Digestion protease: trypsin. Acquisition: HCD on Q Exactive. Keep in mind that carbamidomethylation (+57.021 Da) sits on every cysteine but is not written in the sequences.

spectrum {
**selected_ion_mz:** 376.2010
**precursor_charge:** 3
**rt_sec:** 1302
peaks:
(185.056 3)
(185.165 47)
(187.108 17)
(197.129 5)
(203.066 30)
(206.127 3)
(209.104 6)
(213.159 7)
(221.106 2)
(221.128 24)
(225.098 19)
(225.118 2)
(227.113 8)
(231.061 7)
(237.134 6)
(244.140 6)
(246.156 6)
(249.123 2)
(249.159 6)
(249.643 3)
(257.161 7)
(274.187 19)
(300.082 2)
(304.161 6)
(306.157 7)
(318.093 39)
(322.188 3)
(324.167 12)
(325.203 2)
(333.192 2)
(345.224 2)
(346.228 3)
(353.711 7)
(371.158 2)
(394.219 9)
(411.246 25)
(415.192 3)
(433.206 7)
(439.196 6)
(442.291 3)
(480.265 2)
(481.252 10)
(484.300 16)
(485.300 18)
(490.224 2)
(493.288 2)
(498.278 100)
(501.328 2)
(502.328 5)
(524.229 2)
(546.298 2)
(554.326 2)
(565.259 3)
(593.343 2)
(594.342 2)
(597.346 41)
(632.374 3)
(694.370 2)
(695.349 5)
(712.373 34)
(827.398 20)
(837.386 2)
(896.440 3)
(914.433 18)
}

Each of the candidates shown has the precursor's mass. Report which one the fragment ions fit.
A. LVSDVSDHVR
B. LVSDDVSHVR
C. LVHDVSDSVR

B fits best.

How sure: confident, 99%
Interpreted peaks: 185.056 internal-SD-H2O | 185.165 a2 | 187.108 internal-VS | 203.066 internal-SD | 206.127 y3^2 | 213.159 b2 | 225.098 internal-SH | 231.061 internal-DD | 237.134 internal-HV | 249.643 y4^2 | 257.161 y2-NH3 | 274.187 y2 | 300.082 internal-SDD-H2O | 306.157 internal-VSH-H2O | 318.093 internal-SDD | 324.167 internal-VSH | 394.219 y3-NH3 | 411.246 y3 | 439.196 internal-DVSH | 480.265 y4-H2O | 481.252 y4-NH3 | 498.278 y4 | 597.346 y5 | 695.349 y6-NH3 | 712.373 y6 | 827.398 y7 | 914.433 y8